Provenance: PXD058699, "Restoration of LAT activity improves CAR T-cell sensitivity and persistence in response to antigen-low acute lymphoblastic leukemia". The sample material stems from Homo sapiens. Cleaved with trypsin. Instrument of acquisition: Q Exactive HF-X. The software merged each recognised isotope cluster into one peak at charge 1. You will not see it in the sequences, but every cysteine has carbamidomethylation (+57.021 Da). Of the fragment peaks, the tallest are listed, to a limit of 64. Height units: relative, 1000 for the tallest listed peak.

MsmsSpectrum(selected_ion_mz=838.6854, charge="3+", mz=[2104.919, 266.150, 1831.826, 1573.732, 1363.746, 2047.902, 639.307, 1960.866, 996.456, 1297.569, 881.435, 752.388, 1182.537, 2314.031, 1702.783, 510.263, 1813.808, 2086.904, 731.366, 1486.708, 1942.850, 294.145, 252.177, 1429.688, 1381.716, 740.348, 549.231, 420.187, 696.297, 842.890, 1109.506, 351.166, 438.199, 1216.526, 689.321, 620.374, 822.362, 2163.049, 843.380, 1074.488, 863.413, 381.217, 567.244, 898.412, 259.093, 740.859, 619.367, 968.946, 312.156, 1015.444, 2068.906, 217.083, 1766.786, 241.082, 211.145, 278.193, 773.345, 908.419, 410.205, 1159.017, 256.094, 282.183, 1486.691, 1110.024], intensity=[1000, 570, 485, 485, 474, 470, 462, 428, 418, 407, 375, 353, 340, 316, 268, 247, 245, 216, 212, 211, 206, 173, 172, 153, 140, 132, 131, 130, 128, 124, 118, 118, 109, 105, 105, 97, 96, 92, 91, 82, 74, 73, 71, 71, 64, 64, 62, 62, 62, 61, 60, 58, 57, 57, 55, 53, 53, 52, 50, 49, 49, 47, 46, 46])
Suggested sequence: ESLGS[+79.9663]EEESGK[+4.0251]DWDELEEEAR[+6.0201] (0.70); alternatively ESLGSEEES[+79.9663]GK[+4.0251]DWDELEEEAR[+6.0201] (0.25); alternatively ES[+79.9663]LGSEEESGK[+4.0251]DWDELEEEAR[+6.0201] (0.05)
Protein match: FACT complex subunit SPT16 (SUPT16H, Q9Y5B9)
Location: 978-998
Species: Homo sapiens
Measured neutral mass: 2513.034 Da
Explained peaks, taking the likeliest candidate: 252.177 y2+; 381.217 y3+; 510.263 y4+; 639.307 y5+; 752.388 y6+; 881.435 y7+; 996.456 y8+; 1182.537 y9+; 1297.569 y10+; 1429.688 y11+; 1486.708 y12+; 1573.732 y13+; 1702.783 y14+; 1831.826 y15+; 1960.866 y16+; 217.083 b2+; 863.413 y7-H2O+; 842.890 y14-H2O++; 843.380 y14-NH3++; 1813.808 y15-H2O+; 1942.850 y16-H2O+; 1015.444 y17-H3PO4++; 2086.904 y18-H3PO4+; 312.156 b3-H2O+; 241.082 int. EE-H2O; 259.093 int. EE